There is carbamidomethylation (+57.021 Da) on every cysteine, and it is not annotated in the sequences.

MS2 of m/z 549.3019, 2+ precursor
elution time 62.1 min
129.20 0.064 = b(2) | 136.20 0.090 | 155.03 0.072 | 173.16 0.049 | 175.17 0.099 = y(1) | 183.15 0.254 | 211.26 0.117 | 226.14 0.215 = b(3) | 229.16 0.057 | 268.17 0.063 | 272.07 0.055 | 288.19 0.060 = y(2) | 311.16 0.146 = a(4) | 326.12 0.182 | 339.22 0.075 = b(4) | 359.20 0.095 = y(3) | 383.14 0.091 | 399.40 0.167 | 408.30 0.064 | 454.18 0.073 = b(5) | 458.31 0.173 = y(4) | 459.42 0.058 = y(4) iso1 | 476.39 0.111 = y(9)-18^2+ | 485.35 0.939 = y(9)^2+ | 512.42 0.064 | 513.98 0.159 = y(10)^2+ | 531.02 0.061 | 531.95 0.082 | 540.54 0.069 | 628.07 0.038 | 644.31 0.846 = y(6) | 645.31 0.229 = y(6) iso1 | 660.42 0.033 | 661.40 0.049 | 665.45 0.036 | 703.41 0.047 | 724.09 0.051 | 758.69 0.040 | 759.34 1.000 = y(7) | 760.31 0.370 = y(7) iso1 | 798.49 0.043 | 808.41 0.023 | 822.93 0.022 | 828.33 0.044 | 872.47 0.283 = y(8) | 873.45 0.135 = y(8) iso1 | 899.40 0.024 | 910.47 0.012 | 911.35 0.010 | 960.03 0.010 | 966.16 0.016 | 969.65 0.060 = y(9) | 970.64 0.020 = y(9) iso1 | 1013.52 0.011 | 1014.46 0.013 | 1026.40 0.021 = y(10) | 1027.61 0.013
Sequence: AGPLN(+0.98)GEVALR, probability 98%
PTMs: deamidation on N5
Chemical formula: C47H80N14O16
Calculated monoisotopic mass: 1096.5877 Da
Mass error: +1.4 ppm
Explained intensity: 72%
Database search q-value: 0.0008
Precursor neutral mass: 1096.589 Da

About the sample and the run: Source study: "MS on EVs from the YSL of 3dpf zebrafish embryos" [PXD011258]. The specimen is from Danio rerio. Embryos dissociated with collagenase I; exosomes isolated from supernatant by ultracentrifugation; GFP-trap enrichment; nanoLC C18 100 min gradient on Orbitrap Fusion, HCD with ion trap MS2. Conditions of this sample: material: extracellular vesicles. Protein digestion was performed with trypsin. Instrument: LTQ Orbitrap, HCD. The fragment scans are low resolution (about ±0.5 m/z).